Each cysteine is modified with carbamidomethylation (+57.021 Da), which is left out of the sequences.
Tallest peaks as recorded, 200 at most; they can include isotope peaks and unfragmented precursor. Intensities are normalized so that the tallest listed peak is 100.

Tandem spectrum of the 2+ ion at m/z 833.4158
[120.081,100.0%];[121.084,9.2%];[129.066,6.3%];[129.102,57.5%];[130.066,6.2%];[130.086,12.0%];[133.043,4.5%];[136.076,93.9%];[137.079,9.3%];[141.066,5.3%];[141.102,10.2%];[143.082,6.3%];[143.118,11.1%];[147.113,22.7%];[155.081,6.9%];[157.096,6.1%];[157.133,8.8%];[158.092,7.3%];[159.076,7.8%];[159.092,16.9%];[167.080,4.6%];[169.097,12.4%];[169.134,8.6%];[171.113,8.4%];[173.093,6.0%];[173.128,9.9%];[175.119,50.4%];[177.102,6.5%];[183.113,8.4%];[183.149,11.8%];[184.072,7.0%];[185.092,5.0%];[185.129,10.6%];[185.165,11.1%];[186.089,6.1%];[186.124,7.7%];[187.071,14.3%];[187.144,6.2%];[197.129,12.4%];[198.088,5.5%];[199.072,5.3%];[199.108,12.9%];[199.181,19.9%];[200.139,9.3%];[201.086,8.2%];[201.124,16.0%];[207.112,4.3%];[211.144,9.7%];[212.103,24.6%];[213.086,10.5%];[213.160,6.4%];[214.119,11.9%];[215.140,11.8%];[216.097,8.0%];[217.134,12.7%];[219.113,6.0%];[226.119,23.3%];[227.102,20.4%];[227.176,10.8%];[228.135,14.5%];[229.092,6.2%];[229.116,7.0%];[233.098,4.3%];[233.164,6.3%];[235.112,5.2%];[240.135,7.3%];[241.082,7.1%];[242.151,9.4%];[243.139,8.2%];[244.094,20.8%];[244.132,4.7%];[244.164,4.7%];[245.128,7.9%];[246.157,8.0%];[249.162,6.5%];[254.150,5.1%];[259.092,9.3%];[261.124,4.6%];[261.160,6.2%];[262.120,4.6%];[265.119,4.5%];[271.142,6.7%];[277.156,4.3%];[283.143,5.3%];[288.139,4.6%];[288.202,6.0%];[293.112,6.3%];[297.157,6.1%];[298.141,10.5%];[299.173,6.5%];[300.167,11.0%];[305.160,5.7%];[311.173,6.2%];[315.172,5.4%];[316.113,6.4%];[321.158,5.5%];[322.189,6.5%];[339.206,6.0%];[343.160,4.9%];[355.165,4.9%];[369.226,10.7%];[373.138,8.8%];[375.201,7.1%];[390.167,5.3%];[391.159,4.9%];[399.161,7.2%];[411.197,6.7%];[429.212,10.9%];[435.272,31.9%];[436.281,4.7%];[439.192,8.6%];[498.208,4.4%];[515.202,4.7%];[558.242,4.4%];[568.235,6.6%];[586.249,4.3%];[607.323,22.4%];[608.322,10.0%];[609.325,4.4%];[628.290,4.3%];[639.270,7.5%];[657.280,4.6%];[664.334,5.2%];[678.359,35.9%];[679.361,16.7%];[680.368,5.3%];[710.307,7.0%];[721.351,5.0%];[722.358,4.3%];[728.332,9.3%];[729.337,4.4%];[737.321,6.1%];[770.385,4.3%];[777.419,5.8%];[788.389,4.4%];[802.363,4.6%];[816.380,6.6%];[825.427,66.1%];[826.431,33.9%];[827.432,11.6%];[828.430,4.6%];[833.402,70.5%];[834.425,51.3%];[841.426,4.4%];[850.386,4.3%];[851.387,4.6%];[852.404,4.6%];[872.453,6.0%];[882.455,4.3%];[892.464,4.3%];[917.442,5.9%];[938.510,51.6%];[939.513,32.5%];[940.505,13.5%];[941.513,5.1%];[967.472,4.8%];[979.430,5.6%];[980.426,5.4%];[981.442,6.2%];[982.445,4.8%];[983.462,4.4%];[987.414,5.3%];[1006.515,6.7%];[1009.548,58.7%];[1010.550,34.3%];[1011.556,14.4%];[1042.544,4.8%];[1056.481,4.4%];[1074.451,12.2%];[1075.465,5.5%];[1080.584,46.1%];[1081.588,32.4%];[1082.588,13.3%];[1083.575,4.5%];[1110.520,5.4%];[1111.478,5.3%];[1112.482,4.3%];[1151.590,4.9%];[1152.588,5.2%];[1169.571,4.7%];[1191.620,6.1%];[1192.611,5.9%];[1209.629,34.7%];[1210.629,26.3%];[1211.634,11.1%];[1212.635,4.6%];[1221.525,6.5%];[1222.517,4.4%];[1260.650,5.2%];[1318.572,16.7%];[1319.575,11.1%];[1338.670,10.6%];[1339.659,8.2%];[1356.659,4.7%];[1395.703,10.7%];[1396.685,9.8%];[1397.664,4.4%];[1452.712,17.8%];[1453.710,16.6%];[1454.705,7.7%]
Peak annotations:
  120.081 immonium F
  121.084 immonium F iso1
  129.066 internal AG
  129.102 internal GV-CO
  143.082 internal AA
  157.096 internal GV
  157.133 internal AL-CO
  158.092 y1-NH3
  159.076 internal GE-CO
  173.093 internal EA-CO
  175.119 y1
  185.129 internal AL
  186.124 a3
  187.071 internal GE
  201.086 internal EA
  214.119 b3
  219.113 internal FA
  233.164 internal LF-CO
  241.082 internal EE-H2O
  244.094 internal GGE
  259.092 internal EE
  261.160 internal LF
  271.142 b4
  305.160 y2-NH3
  316.113 internal GEE
  322.189 y2
  343.160 internal VGGE
  373.138 internal GGEE
  391.159 internal FAGD
  435.272 y3
  439.192 b6-H2O
  568.235 b7-H2O
  586.249 b7
  607.323 y5
  608.322 y5 iso1
  609.325 y5 iso2
  639.270 b8-H2O
  657.280 b8
  678.359 y6
  679.361 y6 iso1
  680.368 y6 iso2
  710.307 b9-H2O
  825.427 y7
  826.431 y7 iso1
  827.432 y7 iso2
  828.430 y7 iso3
  938.510 y8
  939.513 y8 iso1
  1009.548 y9
  1010.550 y9 iso1
  1011.556 y9 iso2
  1080.584 y10
  1081.588 y10 iso1
  1082.588 y10 iso2
  1191.620 y11-H2O
  1209.629 y11
  1210.629 y11 iso1
  1211.634 y11 iso2
  1212.635 y11 iso3
  1338.670 y12
  1395.703 y13
  1452.712 y14
  1453.710 y14 iso1
  1454.705 y14 iso2
Likeliest peptide: GGVGGEEAALFAGDLFR, probability 99%
Mods: none | Formula: C74H112N20O24 | Monoisotopic mass: 1664.8158 Da | Precursor mass error: +0.7 ppm | Share of listed intensity explained: 48% | Backbone bonds with an ion: 13 of 16 | Order taken from the database: G1-V3, G13-D14

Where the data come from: Protease: trypsin. These are HCD spectra acquired on Q Exactive HF.